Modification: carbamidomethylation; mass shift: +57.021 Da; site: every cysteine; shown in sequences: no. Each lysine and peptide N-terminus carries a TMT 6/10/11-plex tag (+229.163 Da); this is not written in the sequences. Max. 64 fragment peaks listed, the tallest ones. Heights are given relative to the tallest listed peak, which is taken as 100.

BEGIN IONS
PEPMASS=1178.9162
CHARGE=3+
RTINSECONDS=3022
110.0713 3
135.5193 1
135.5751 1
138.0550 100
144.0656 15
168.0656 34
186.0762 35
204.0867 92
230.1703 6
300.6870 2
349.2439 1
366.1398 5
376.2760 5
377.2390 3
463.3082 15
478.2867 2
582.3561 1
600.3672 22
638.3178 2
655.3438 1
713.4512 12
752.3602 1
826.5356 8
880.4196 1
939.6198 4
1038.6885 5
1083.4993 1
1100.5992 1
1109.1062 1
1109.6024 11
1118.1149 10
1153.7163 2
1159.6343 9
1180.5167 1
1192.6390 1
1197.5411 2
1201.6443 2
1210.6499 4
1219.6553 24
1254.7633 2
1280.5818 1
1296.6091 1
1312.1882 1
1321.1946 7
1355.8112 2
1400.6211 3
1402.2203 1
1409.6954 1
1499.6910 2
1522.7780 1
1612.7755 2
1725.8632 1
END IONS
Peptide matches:
* FTCNQTTDVIIIHSK with an N-glycan of about 1299 Da, composition not settled, taking the precursor as the M+1 isotope peak (0.90)
Observed mass: 3533.727 Da
Annotation: 376.28 [y1], 463.31 [y2], 600.37 [y3], 300.69 [y3 2+], 713.45 [y4], 826.54 [y5], 939.62 [y6], 1038.69 [y7], 1153.72 [y8], 1254.76 [y9], 1355.81 [y10], 377.24 [b1], 478.29 [b2], 638.32 [b3], 752.36 [b4], 880.42 [b5], 1197.54 [b8], 1296.61 [b9], 1409.70 [b10], 1522.78 [b11], 582.36 [y3-H2O], 1180.52 [b8-NH3], 349.24 [a1], 138.06 [HexNAc fragment], 144.07 [HexNAc fragment], 168.07 [HexNAc-2H2O], 186.08 [HexNAc-H2O], 204.09 [HexNAc], 366.14 [HexHexNAc], 1118.11 [Y0 2+], 1219.66 [Y1 2+], 1321.19 [Y2 2+], 1402.22 [Y3 2+], 110.07 [imm. H], 230.17 [intact tag]

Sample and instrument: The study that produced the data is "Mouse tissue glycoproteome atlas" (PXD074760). Sample organism: Mus musculus. Conditions of this sample: strain: C57BL/6N; material: small intestine; extract: glycopeptide enriched (ZIC-HILIC); sex: 5 male and 5 female mice plus pooled reference in one TMT set. Proteins were digested with trypsin. Fragmentation was carried out by HCD, with Orbitrap Exploris 240 as the instrument.